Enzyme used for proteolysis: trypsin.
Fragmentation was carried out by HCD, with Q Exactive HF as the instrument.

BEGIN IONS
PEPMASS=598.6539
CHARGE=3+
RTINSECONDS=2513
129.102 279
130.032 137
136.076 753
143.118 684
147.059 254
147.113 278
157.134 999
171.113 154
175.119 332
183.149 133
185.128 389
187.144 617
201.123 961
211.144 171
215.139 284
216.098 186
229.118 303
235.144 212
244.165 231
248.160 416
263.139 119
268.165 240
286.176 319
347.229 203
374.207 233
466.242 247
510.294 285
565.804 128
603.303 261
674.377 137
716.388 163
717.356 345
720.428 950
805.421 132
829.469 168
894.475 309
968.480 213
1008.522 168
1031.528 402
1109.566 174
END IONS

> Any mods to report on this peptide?
Yes. To be listed: propionamide on C10.

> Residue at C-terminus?
It is lysine (K).

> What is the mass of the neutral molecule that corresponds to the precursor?
First m/z − 1.00728, then × 3: 1792.940 Da.

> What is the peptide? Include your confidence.
1. AITIASQTNC(+71.04)PLYVTK | very strong

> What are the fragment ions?
- y1-H2O, 129.10
- Imm-Y, 136.08
- y1, 147.11
- a2, 157.13
- PL-CO internal, 183.15
- b2, 185.13
- IT-CO internal, 187.14
- VT internal, 201.12
- PL internal, 211.14
- IT internal, 215.14
- SQ internal, 216.10
- YV-CO internal, 235.14
- y2, 248.16
- YV internal, 263.14
- b3-H2O, 268.17
- b3, 286.18
- y3, 347.23
- PLY internal, 374.21
- y4, 510.29
- y6, 720.43
- y14²⁺, 805.42
- y7, 894.48
- y8, 1008.52
- y9, 1109.57

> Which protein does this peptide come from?
Dihydropyrimidinase-related protein 3 (DPYSL3, Q14195), residues 239 to 254.

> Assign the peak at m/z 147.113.
Peak m/z 147.113 -> y1: the last residue (K), charge 1+.

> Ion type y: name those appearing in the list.
y1, y2, y3, y4, y6, y7, y8, y9 and y14.